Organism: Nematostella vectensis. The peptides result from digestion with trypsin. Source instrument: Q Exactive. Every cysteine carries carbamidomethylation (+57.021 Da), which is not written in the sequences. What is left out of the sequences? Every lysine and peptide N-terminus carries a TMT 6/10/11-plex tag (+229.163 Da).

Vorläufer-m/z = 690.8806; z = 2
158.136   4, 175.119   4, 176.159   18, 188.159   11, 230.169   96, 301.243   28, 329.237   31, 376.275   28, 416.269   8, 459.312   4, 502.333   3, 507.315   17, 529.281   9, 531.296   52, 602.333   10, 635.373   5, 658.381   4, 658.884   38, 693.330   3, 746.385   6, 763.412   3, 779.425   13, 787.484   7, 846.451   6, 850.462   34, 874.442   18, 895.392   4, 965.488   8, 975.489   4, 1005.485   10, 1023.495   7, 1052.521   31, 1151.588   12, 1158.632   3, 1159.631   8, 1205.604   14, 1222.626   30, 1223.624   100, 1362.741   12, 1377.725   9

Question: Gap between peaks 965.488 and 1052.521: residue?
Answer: Between the peaks lies a gap of 87.033, matching serine (S), for which the residue mass is 87.032.

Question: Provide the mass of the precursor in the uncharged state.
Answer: Take the m/z, subtract 1.00728, multiply what remains by 2, and you get 1379.747 Da.

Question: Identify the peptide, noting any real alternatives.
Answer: VSDASGQMK
Chance of being right: 0.99

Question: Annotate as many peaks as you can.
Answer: 230.17 cleaved tag, 531.30 b3, 850.46 y6, 1052.52 y8, 329.24 b1, 301.24 a1, 376.28 y1, 874.44 b7, 507.32 y2, 779.43 y5, 602.33 b4, 1005.49 b8, 965.49 y7, 416.27 b2, 746.39 b6, 846.45 a7, 635.37 y3